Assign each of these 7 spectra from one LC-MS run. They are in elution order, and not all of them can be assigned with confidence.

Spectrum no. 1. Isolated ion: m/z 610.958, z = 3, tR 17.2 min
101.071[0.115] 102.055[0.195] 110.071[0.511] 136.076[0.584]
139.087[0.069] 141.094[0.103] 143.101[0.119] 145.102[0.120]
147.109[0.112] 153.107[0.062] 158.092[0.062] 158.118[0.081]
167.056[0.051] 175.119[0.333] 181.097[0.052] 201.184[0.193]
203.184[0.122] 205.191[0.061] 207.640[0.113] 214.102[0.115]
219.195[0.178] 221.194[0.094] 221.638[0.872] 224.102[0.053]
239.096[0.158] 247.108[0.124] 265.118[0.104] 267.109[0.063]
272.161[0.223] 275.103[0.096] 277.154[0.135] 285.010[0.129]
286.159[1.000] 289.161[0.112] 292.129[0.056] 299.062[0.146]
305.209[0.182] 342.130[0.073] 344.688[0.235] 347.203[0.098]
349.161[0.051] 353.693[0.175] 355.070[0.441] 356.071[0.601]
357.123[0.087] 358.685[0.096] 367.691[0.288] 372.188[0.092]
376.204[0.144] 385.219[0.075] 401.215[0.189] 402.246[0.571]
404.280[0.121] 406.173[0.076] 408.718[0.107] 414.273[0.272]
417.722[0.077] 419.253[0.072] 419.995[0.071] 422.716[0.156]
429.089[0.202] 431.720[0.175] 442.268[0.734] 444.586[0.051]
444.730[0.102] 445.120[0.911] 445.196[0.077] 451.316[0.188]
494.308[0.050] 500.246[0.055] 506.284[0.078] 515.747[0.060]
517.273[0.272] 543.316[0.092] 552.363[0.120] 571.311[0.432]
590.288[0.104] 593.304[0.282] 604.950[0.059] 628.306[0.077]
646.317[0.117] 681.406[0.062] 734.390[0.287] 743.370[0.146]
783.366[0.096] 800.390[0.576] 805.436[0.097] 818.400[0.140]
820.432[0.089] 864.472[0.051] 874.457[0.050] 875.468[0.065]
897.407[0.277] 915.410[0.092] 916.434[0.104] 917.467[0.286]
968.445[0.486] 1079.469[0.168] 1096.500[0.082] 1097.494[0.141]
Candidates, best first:
1. [iTRAQ8plex]-THSGGGGGGGGGGGGGGGGGGR: 35%
2. [iTRAQ8plex]-HGSGSGQSSSYGPYR: 5%
3. something else: 60%
Identified fragments (best match):
* 175.119 = y(1)
* 289.161 = y(3)
* 916.434 = y(14)
* 543.316 = b(2)
* 272.161 = b(2)++
* 401.215 = b(6)++
* 800.390 = b(20)++
* 158.092 = y(1)-NH3
* 604.950 = prec-H2O+++
* 110.071 = imm H
* 305.209 = tag ion

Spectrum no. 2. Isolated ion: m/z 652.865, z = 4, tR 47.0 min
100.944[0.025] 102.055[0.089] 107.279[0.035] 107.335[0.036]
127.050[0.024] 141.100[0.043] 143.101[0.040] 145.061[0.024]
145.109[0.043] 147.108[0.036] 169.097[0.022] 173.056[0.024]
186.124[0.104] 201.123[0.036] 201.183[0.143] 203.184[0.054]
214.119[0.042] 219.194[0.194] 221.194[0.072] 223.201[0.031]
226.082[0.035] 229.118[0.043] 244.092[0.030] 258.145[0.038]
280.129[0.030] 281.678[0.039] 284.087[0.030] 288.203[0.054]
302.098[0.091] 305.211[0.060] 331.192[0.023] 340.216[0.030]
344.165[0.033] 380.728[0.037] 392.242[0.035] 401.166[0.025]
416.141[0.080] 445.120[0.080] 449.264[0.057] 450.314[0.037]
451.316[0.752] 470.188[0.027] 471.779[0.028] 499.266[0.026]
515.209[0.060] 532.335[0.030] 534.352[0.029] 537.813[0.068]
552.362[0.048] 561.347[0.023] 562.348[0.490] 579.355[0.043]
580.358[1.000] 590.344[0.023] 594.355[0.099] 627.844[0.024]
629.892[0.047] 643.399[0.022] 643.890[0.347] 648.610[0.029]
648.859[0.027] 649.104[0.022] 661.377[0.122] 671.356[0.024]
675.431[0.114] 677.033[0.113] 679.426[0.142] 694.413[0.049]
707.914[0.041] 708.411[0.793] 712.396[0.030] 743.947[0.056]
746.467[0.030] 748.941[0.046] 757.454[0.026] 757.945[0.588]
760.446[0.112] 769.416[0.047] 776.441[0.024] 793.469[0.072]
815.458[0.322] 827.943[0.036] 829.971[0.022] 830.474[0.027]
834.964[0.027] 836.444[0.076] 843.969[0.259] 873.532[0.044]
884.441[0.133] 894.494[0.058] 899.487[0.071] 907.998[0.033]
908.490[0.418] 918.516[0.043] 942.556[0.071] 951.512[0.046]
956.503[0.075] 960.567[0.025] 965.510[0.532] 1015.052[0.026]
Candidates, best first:
1. [iTRAQ8plex]-SGLLAGDRLVEVN[Deamidated]GENVEK[iTRAQ8plex]: 98%
Formula: C98[13C]14H190N30[15N]2O38; Theoretical neutral mass: 2607.4329 Da; Order not shown by the fragments: G6-D7
Identified fragments:
* 451.316 = y(1)
* 580.358 = y(2)
* 679.426 = y(3)
* 340.216 = y(3)++
* 793.469 = y(4)
* 392.242 = b(1)
* 449.264 = b(2)
* 562.348 = b(3)
* 675.431 = b(4)
* 746.467 = b(5)
* 918.516 = b(7)
* 537.813 = b(8)++
* 594.355 = b(9)++
* 643.890 = b(10)++
* 708.411 = b(11)++
* 757.945 = b(12)++
* 815.458 = b(13)++
* 843.969 = b(14)++
* 908.490 = b(15)++
* 965.510 = b(16)++
* 1015.052 = b(17)++
* 281.678 = y(2)-H2O++
* 776.441 = y(4)-NH3
* 748.941 = b(12)-H2O++
* 834.964 = b(14)-H2O++
* 899.487 = b(15)-H2O++
* 956.503 = b(16)-H2O++
* 534.352 = a(3)
* 648.610 = prec-NH3++++
* 145.061 = internal GD-CO
* 173.056 = internal GD
* 186.124 = internal NV-CO
* 201.123 = internal VE-CO
* 214.119 = internal NV
* 226.082 = internal EN-H2O
* 229.118 = internal VE
* 244.092 = internal EN
* 284.087 = internal N[Deamidated]GE-H2O
* 302.098 = internal N[Deamidated]GE
* 401.166 = internal EVN[Deamidated]G
* 416.141 = internal N[Deamidated]GEN
* 102.055 = imm E
* 305.211 = tag ion
* 648.859 = prec-NH3++++ isotope
* 649.104 = prec-NH3++++ 2nd isotope

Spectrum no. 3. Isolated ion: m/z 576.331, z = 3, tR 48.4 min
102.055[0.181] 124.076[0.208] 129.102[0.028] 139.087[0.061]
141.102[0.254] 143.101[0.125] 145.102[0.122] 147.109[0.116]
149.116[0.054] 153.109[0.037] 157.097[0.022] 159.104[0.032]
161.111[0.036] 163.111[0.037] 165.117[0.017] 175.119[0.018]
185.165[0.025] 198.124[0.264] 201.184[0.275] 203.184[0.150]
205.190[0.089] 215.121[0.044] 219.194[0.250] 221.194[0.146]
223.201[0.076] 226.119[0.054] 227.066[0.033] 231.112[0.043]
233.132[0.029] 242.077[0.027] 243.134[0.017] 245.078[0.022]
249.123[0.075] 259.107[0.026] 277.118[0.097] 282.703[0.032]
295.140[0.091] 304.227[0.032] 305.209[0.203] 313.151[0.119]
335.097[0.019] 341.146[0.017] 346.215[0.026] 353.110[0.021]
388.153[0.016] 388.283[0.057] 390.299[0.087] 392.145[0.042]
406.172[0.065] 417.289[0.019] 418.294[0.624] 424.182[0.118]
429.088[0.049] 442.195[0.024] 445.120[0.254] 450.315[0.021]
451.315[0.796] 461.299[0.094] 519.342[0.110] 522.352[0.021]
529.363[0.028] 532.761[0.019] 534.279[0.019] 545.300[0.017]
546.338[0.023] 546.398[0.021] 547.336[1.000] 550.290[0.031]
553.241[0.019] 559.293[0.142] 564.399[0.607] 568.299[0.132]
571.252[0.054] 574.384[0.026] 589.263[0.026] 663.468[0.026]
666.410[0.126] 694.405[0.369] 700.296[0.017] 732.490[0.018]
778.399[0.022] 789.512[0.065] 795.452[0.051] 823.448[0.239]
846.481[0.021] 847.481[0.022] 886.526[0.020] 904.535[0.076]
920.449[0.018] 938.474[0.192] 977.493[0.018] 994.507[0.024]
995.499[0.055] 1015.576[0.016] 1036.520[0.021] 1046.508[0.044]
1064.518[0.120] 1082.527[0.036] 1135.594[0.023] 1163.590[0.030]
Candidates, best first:
1. [iTRAQ8plex]-LEFEDGS[Dehydrated]VLK[iTRAQ8plex]: 90%
Formula: C65[13C]14H127N17[15N]2O23; Theoretical neutral mass: 1725.9763 Da; Order not shown by the fragments: none
Identified fragments:
* 451.315 = y(1)
* 564.399 = y(2)
* 282.703 = y(2)++
* 663.468 = y(3)
* 732.490 = y(4)
* 789.512 = y(5)
* 904.535 = y(6)
* 418.294 = b(1)
* 547.336 = b(2)
* 694.405 = b(3)
* 823.448 = b(4)
* 938.474 = b(5)
* 995.499 = b(6)
* 1064.518 = b(7)
* 1163.590 = b(8)
* 886.526 = y(6)-H2O
* 1015.576 = y(7)-H2O
* 977.493 = b(6)-H2O
* 1046.508 = b(7)-H2O
* 390.299 = a(1)
* 519.342 = a(2)
* 666.410 = a(3)
* 795.452 = a(4)
* 1036.520 = a(7)
* 1135.594 = a(8)
* 226.119 = internal GS[Dehydrated]V
* 227.066 = internal ED-H2O
* 242.077 = internal DGS[Dehydrated]
* 245.078 = internal ED
* 249.123 = internal EF-CO
* 259.107 = internal EF-H2O
* 277.118 = internal EF
* 341.146 = internal DGS[Dehydrated]V
* 392.145 = internal FED
* 102.055 = imm E
* 305.209 = tag ion

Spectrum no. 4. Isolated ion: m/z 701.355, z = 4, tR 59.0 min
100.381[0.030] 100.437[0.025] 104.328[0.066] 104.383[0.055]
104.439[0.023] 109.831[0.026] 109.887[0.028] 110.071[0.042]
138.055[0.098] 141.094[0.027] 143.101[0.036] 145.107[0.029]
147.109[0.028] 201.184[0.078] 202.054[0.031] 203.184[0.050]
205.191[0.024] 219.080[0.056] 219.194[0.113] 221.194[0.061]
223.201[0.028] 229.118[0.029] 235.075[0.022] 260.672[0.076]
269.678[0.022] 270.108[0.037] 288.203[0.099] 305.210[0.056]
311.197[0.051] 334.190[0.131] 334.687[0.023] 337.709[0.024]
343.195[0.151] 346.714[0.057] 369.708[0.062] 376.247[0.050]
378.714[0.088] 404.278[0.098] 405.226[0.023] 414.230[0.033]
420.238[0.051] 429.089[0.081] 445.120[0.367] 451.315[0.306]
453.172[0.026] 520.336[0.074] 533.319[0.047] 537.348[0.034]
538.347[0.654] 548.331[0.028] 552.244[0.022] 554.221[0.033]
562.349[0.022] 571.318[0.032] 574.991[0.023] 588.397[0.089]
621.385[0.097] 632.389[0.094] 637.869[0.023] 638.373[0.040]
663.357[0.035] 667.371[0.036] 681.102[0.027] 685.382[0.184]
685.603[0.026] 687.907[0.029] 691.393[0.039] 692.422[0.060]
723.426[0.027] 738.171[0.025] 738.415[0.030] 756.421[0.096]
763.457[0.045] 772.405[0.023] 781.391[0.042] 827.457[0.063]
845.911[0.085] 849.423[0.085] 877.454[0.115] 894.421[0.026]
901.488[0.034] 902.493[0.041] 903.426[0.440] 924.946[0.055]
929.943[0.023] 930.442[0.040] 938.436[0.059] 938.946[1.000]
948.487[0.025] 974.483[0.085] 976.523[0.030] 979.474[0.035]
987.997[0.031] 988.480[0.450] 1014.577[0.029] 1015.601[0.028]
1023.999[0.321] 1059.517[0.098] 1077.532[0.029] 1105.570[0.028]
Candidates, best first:
1. [iTRAQ8plex]-VTGEADVEFATHEDAVAAM[Oxidation]SK[iTRAQ8plex]: 90%
Formula: C106[13C]14H192N30[15N]2O42S; Theoretical neutral mass: 2801.4003 Da; Order not shown by the fragments: T2-G3, A5-D6, F9-H12
Identified fragments:
* 451.315 = y(1)
* 538.347 = y(2)
* 269.678 = y(2)++
* 685.382 = y(3)
* 343.195 = y(3)++
* 756.421 = y(4)
* 378.714 = y(4)++
* 827.457 = y(5)
* 414.230 = y(5)++
* 849.423 = y(13)++
* 404.278 = b(1)
* 562.349 = b(3)
* 691.393 = b(4)
* 877.454 = b(6)
* 976.523 = b(7)
* 1105.570 = b(8)
* 781.391 = b(12)++
* 845.911 = b(13)++
* 903.426 = b(14)++
* 938.946 = b(15)++
* 988.480 = b(16)++
* 1023.999 = b(17)++
* 1059.517 = b(18)++
* 520.336 = y(2)-H2O
* 260.672 = y(2)-H2O++
* 621.385 = y(3)-CH4SO
* 667.371 = y(3)-H2O
* 311.197 = y(3)-CH4SO++
* 334.190 = y(3)-H2O++
* 692.422 = y(4)-CH4SO
* 738.415 = y(4)-H2O
* 346.714 = y(4)-CH4SO++
* 369.708 = y(4)-H2O++
* 763.457 = y(5)-CH4SO
* 405.226 = y(5)-H2O++
* 894.421 = b(14)-H2O++
* 929.943 = b(15)-H2O++
* 979.474 = b(16)-H2O++
* 219.080 = internal AM[Oxidation]
* 229.118 = internal VE
* 235.075 = internal M[Oxidation]S
* 453.172 = internal HEDA
* 110.071 = imm H
* 305.210 = tag ion
* 334.687 = y(3)-H2O++ isotope
* 930.442 = b(15)-H2O++ isotope

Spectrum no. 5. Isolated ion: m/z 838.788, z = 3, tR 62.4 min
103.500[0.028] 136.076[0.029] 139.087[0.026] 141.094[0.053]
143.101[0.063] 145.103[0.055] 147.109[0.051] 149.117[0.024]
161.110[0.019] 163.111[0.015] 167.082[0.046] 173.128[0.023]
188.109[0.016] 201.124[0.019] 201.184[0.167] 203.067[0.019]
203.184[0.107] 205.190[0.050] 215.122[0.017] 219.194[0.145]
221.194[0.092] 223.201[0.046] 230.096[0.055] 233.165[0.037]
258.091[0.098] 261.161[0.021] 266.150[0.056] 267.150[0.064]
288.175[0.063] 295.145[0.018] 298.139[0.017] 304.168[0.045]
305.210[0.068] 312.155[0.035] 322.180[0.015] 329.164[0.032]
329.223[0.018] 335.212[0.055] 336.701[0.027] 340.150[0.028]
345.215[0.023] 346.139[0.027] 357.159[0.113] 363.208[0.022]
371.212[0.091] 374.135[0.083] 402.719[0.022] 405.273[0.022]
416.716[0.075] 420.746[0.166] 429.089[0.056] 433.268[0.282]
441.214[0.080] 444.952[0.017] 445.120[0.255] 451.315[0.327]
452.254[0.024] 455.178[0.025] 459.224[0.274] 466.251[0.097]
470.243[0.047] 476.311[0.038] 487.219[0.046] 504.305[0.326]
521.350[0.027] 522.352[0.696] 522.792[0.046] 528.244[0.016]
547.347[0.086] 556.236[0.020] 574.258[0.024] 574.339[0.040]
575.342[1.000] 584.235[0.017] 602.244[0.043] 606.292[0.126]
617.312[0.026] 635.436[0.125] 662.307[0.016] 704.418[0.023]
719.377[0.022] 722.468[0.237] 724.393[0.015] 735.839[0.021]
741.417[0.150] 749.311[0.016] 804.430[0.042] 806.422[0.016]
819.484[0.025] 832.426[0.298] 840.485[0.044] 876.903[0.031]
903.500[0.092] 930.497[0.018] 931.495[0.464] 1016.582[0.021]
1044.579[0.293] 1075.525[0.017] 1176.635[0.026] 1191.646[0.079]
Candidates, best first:
1. [iTRAQ8plex]-QAAPC[Carbamidomethyl]VLFFDELD[Dehydrated]SIAK[iTRAQ8plex]: 50%
2. [iTRAQ8plex]-QAAPC[Carbamidomethyl]VLFFD[Dehydrated]ELDSIAK[iTRAQ8plex]: 25%
3. [iTRAQ8plex]-QAAPC[Carbamidomethyl]VLFFDE[Dehydrated]LDSIAK[iTRAQ8plex]: 10%
Identified fragments (best match):
* 451.315 = y(1)
* 522.352 = y(2)
* 635.436 = y(3)
* 722.468 = y(4)
* 819.484 = y(5)
* 1176.635 = y(8)
* 433.268 = b(1)
* 504.305 = b(2)
* 575.342 = b(3)
* 832.426 = b(5)
* 931.495 = b(6)
* 1044.579 = b(7)
* 1191.646 = b(8)
* 522.792 = y(7)-NH3++
* 405.273 = a(1)
* 476.311 = a(2)
* 547.347 = a(3)
* 804.430 = a(5)
* 903.500 = a(6)
* 1016.582 = a(7)
* 173.128 = internal SI-CO
* 201.124 = internal SI
* 230.096 = internal PC[Carbamidomethyl]-CO
* 233.165 = internal LF-CO
* 258.091 = internal PC[Carbamidomethyl]
* 261.161 = internal LF
* 267.150 = internal FF-CO
* 295.145 = internal FF
* 298.139 = internal LD[Dehydrated]S
* 340.150 = internal ELD[Dehydrated]
* 357.159 = internal PC[Carbamidomethyl]V
* 455.178 = internal DELD[Dehydrated]
* 470.243 = internal PC[Carbamidomethyl]VL
* 617.312 = internal PC[Carbamidomethyl]VLF
* 305.210 = tag ion

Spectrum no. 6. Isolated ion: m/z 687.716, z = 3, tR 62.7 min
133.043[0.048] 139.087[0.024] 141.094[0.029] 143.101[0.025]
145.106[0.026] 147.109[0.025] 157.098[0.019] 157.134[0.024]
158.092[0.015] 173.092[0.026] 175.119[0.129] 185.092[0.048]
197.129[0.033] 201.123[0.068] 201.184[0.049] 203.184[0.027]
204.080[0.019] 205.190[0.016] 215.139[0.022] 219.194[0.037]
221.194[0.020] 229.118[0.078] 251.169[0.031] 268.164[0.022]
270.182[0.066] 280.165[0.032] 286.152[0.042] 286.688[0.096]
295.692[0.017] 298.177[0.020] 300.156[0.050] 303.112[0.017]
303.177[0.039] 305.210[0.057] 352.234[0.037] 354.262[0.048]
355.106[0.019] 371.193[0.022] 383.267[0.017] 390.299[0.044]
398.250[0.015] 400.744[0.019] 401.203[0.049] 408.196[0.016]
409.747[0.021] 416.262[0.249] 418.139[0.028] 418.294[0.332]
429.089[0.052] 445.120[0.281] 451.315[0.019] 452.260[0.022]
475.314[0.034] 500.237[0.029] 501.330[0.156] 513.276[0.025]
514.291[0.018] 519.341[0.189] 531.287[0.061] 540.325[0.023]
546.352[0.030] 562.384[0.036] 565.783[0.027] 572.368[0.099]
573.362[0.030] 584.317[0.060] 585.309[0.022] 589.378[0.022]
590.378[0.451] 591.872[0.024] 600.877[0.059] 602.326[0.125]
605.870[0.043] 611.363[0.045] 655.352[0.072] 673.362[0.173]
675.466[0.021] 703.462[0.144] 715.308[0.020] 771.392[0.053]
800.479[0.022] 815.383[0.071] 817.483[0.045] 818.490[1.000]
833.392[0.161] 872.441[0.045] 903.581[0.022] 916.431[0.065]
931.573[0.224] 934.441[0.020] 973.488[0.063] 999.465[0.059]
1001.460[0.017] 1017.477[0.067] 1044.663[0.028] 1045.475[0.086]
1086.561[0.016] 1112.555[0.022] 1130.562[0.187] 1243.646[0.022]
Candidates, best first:
1. [iTRAQ8plex]-LTAIDILTT[Dehydrated]C[Carbamidomethyl]AADIQR: 50%
2. [iTRAQ8plex]-LTAIDILT[Dehydrated]TC[Carbamidomethyl]AADIQR: 35%
Identified fragments (best match):
* 175.119 = y(1)
* 303.177 = y(2)
* 416.262 = y(3)
* 531.287 = y(4)
* 602.326 = y(5)
* 673.362 = y(6)
* 833.392 = y(7)
* 916.431 = y(8)
* 1017.477 = y(9)
* 1130.562 = y(10)
* 565.783 = y(10)++
* 1243.646 = y(11)
* 418.294 = b(1)
* 519.341 = b(2)
* 590.378 = b(3)
* 703.462 = b(4)
* 818.490 = b(5)
* 931.573 = b(6)
* 1044.663 = b(7)
* 158.092 = y(1)-NH3
* 286.152 = y(2)-NH3
* 398.250 = y(3)-H2O
* 513.276 = y(4)-H2O
* 584.317 = y(5)-H2O
* 655.352 = y(6)-H2O
* 815.383 = y(7)-H2O
* 408.196 = y(7)-H2O++
* 999.465 = y(9)-H2O
* 500.237 = y(9)-H2O++
* 1112.555 = y(10)-H2O
* 501.330 = b(2)-H2O
* 572.368 = b(3)-H2O
* 800.479 = b(5)-H2O
* 390.299 = a(1)
* 562.384 = a(3)
* 675.466 = a(4)
* 903.581 = a(6)
* 157.098 = internal TT[Dehydrated]-CO
* 173.092 = internal TA
* 185.092 = internal TT[Dehydrated]
* 197.129 = internal LT-H2O
* 201.123 = internal ID-CO
* 215.139 = internal LT
* 229.118 = internal ID
* 280.165 = internal LTT[Dehydrated]-H2O
* 298.177 = internal LTT[Dehydrated]
* 300.156 = internal AID
* 303.112 = internal C[Carbamidomethyl]AA
* 371.193 = internal AADI
* 401.203 = internal TAID
* 418.139 = internal C[Carbamidomethyl]AAD
* 133.043 = imm C(cam)
* 305.210 = tag ion
* 573.362 = b(3)-H2O isotope

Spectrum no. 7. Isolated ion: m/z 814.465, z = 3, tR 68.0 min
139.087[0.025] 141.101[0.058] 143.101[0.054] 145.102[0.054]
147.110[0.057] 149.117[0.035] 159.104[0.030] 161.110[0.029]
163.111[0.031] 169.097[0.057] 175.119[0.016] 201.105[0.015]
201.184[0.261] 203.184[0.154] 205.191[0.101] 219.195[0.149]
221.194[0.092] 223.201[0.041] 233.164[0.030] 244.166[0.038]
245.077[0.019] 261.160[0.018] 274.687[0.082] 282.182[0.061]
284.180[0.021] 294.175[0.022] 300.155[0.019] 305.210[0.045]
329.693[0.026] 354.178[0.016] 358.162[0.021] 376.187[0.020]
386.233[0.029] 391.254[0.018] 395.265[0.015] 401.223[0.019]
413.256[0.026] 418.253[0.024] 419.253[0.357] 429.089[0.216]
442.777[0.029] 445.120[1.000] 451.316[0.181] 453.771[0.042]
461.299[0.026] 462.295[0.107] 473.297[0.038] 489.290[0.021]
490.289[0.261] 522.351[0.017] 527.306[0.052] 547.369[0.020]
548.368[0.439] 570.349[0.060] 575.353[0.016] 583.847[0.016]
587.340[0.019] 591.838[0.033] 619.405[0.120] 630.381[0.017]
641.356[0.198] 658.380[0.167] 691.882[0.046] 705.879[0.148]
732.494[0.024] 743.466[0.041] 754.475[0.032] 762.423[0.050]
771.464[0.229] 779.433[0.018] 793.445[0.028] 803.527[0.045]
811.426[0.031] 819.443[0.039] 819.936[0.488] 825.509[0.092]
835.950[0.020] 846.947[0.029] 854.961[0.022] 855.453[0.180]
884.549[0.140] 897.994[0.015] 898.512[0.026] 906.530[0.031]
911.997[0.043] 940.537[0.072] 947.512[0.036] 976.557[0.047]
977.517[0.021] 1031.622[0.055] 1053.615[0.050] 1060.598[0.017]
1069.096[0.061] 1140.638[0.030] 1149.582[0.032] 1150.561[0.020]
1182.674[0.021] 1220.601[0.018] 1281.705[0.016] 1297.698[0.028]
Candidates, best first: no confident match

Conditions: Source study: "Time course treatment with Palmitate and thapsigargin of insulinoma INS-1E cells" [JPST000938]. Species: Rattus rattus. The sample: material: INS-1E insulinoma cells; strain: INS-1E. Digestion of the proteins employed trypsin. Tandem mass spectra were obtained on LTQ Orbitrap Velos by means of HCD fragmentation.